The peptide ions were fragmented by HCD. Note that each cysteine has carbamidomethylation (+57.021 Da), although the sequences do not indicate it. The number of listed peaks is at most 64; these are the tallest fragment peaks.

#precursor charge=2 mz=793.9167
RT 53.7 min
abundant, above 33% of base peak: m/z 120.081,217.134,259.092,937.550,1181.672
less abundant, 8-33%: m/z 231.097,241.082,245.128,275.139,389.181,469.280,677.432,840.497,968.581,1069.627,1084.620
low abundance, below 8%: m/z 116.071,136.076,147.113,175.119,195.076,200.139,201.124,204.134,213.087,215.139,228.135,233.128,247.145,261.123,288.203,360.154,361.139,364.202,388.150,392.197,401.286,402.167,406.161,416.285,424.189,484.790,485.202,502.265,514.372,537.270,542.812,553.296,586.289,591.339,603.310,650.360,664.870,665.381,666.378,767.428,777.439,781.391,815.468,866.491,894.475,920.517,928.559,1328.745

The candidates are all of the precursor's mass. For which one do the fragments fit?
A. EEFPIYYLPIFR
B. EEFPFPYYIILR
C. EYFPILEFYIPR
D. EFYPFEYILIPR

Answer: B

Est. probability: 99%
Explained peaks:
  175.119 y1
  288.203 y2
  401.286 y3
  514.372 y4
  677.432 y5
  840.497 y6
  937.550 y7
  469.280 y7^2
  1084.620 y8
  542.812 y8^2
  1181.672 y9
  591.339 y9^2
  1328.745 y10
  664.870 y10^2
  259.092 b2
  406.161 b3
  920.517 y7-NH3
  241.082 b2-H2O
  388.150 b3-H2O
  485.202 b4-H2O
  231.097 a2
  217.134 internal-FP-CO
  233.128 internal-PY-CO
  245.128 internal-FP
  261.123 internal-PY
  392.197 internal-FPF
  424.189 internal-PYY
  537.270 internal-PYYI
  781.391 internal-PFPYYI
  120.081 imm. F
  136.076 imm. Y